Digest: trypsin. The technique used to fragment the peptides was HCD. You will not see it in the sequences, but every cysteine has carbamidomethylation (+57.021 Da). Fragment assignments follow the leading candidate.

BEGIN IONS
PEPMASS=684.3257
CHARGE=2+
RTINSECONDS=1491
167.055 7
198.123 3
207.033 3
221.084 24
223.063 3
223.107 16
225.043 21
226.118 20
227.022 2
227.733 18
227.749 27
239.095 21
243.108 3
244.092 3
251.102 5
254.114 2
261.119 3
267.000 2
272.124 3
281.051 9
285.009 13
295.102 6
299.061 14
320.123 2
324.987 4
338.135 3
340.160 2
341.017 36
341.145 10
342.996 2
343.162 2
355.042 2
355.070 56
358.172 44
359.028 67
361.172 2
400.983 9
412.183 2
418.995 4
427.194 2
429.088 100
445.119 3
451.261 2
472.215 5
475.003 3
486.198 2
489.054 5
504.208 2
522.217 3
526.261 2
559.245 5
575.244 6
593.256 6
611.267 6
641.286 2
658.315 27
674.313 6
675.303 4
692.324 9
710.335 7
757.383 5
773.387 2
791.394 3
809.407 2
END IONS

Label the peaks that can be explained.
223.107 a(2) | 243.108 y(2)-H2O | 244.092 y(2)-NH3 | 251.102 b(2) | 261.119 y(2) | 320.123 b(3)-H2O | 338.135 b(3) | 340.160 y(3)-H2O | 341.145 y(3)-NH3 | 358.172 y(3) | 361.172 STTA internal | 427.194 SNPQ internal | 472.215 y(4) | 522.217 b(5)-H2O | 559.245 y(5) | 593.256 b(6)-H2O | 611.267 b(6) | 641.286 y(6)-NH3 | 658.315 y(6) | 692.324 b(7)-H2O | 710.335 b(7) | 757.383 y(7) | 791.394 b(8)-H2O | 809.407 b(8)

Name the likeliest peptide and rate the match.
SYSTTAVVSNPQN - 99%